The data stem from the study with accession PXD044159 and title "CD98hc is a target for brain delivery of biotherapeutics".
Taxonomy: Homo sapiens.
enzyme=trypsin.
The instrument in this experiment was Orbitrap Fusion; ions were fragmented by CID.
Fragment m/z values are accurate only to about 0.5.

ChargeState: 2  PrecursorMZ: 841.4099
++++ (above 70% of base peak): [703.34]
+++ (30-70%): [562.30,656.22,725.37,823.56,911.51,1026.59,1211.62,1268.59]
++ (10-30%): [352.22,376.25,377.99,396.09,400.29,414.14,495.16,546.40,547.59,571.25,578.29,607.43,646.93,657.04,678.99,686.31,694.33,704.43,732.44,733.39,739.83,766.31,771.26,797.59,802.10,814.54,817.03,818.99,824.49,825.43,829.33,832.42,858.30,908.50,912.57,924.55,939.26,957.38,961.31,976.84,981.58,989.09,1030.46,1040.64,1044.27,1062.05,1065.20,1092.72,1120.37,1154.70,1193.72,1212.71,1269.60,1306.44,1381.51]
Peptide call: FEHGGQDSVYWK(tmt) [confident, 99%]
PTMs: a TMT 6/10/11-plex tag on K12
Mass error: -2.8 ppm
Intensity explained: 55%
Bonds covered: 10 of 11
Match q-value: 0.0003
Taxon: Homo sapiens
Precursor neutral mass: 1680.805 Da
What each peak is: y1 376.25, y2 562.30, y3 725.37, y4 824.49, y5 911.51, y6 1026.59, y7 1154.70, y8 1211.62, y9 1268.59, y10++ 703.34, b3 414.14, b6 656.22, b7 771.26, b8 858.30, b9 957.38, b10 1120.37, b11 1306.44, b3-H2O 396.09, precursor-H2O++ 832.42, b6 isotope 657.04, y4 isotope 825.43, y5 isotope 912.57, y8 isotope 1212.71, y9 isotope 1269.60